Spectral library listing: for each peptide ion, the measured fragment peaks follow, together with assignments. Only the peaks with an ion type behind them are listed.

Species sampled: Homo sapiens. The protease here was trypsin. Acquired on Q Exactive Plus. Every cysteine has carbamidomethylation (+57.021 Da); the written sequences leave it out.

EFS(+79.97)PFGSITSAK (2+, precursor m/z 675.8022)
120.0808 17 immonium F
129.1017 15 y1-H2O
130.0852 8 y1-NH3
147.1125 15 y1
201.1228 5 y2-NH3
218.1499 13 y2
245.1269 3 int(PF)
249.1235 16 a2
259.1074 19 b2-H2O
277.1174 5 b2
305.1812 17 y3
346.1398 3 b3-H3PO4
406.2298 24 y4
454.2472 13 y9(2+)
488.7573 48 y10-H3PO4(2+)
519.3132 9 y5
606.3443 17 y6
645.3515 8 y7-H2O
663.3658 100 y7
810.4333 45 y8
907.4847 34 y9
Assignment confidence: 0.99

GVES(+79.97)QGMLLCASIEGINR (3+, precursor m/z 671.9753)
129.1022 18 a2
133.0430 24 immonium C(cam)
157.0972 3 b2
171.1128 3 int(GI)
173.1280 12 int(SI-CO)
175.1186 20 y1
183.1130 5 int(SI-H2O)
201.1219 4 int(SI)
204.0800 6 int(CA-CO)
232.0760 11 int(CA)
272.1346 10 y2-NH3
289.1612 11 y2
301.0954 13 int(CAS-H2O)
319.1043 5 int(CAS)
459.2669 69 y4
588.3087 100 y5
701.3940 32 y6
784.3637 36 b8-H3PO4
788.4219 63 y7
859.4623 54 y8
1019.4916 44 y9
Assignment confidence: 0.99

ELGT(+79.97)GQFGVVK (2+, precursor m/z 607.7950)
120.0808 21 immonium F
129.1012 29 y1-H2O
130.0852 17 y1-NH3
147.1126 32 y1
215.1386 100 a2
225.1222 14 b2-H2O
243.1337 40 b2
246.1805 18 y2
402.2688 13 y4
437.7460 34 y9-H3PO4(2+)
549.3396 11 y5
734.4148 11 y7
874.4764 23 y9-H3PO4
972.4644 59 y9
Assignment confidence: 0.99

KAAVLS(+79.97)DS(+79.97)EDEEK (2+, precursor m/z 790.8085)
129.1020 100 y1-H2O
147.1125 29 y1
200.1391 17 b2
242.1503 5 int(AAV)
253.1644 16 b3-H2O
258.1436 22 y2-H2O
271.1754 14 b3
276.1549 22 y2
342.2486 17 a4
370.2434 34 b4
387.1870 25 y3-H2O
483.3276 20 b5
520.2241 24 y4
667.3771 14 b7-H3PO4
741.8184 86 p-H3PO4(2+)
1000.3152 24 y8-H3PO4
Assignment confidence: 0.99